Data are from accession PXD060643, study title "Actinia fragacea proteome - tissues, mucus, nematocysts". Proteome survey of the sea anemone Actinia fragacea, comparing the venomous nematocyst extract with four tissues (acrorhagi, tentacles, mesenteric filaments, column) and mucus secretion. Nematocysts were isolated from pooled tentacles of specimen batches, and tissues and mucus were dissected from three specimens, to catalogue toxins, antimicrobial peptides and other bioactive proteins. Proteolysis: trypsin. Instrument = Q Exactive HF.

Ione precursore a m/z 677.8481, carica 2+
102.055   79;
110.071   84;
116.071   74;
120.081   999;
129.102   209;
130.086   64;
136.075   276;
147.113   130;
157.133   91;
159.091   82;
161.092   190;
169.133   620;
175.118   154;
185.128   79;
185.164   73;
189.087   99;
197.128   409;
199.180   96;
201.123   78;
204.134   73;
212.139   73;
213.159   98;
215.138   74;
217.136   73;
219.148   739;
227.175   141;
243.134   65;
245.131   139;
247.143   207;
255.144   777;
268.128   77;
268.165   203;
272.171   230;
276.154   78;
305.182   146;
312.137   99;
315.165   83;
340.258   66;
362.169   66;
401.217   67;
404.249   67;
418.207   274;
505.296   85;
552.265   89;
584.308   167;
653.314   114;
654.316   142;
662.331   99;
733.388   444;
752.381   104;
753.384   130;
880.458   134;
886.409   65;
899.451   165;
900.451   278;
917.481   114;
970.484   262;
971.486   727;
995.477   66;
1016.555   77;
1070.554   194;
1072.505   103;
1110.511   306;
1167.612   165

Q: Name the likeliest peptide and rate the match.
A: TSPVAFVTFEEK
Posterior probability: 99%

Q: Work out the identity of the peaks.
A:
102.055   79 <E immonium>;
110.071   84 <unassigned>;
116.071   74 <unassigned>;
120.081   999 <F immonium>;
129.102   209 <y1-H2O>;
130.086   64 <y1-NH3>;
136.075   276 <unassigned>;
147.113   130 <y1>;
157.133   91 <unassigned>;
159.091   82 <unassigned>;
161.092   190 <a2>;
169.133   620 <unassigned>;
175.118   154 <unassigned>;
185.128   79 <unassigned>;
185.164   73 <unassigned>;
189.087   99 <b2>;
197.128   409 <unassigned>;
199.180   96 <unassigned>;
201.123   78 <unassigned>;
204.134   73 <unassigned>;
212.139   73 <unassigned>;
213.159   98 <unassigned>;
215.138   74 <unassigned>;
217.136   73 <unassigned>;
219.148   739 <unassigned>;
227.175   141 <unassigned>;
243.134   65 <unassigned>;
245.131   139 <unassigned>;
247.143   207 <unassigned>;
255.144   777 <unassigned>;
268.128   77 <b3-H2O>;
268.165   203 <internal PVA>;
272.171   230 <unassigned>;
276.154   78 <y2>;
305.182   146 <unassigned>;
312.137   99 <unassigned>;
315.165   83 <unassigned>;
340.258   66 <unassigned>;
362.169   66 <unassigned>;
401.217   67 <unassigned>;
404.249   67 <unassigned>;
418.207   274 <unassigned>;
505.296   85 <unassigned>;
552.265   89 <y4>;
584.308   167 <unassigned>;
653.314   114 <y5>;
654.316   142 <unassigned>;
662.331   99 <unassigned>;
733.388   444 <unassigned>;
752.381   104 <y6>;
753.384   130 <unassigned>;
880.458   134 <unassigned>;
886.409   65 <unassigned>;
899.451   165 <y7>;
900.451   278 <unassigned>;
917.481   114 <unassigned>;
970.484   262 <y8>;
971.486   727 <unassigned>;
995.477   66 <unassigned>;
1016.555   77 <unassigned>;
1070.554   194 <unassigned>;
1072.505   103 <unassigned>;
1110.511   306 <unassigned>;
1167.612   165 <unassigned>

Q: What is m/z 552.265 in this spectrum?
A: m/z 552.265 corresponds to y4, i.e. the last 4 residues (FEEK), charge 1+.

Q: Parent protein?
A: RNA-binding protein with multiple splicing 2-like isoform X1 (LOC116302903, A0A6P8IMD5, Actinia tenebrosa), residues 62 to 73.

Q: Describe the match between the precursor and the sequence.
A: Error 0.0 ppm vs. calculated m/z 677.8481.

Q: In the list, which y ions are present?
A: y1, y2, y4, y5, y6, y7 and y8.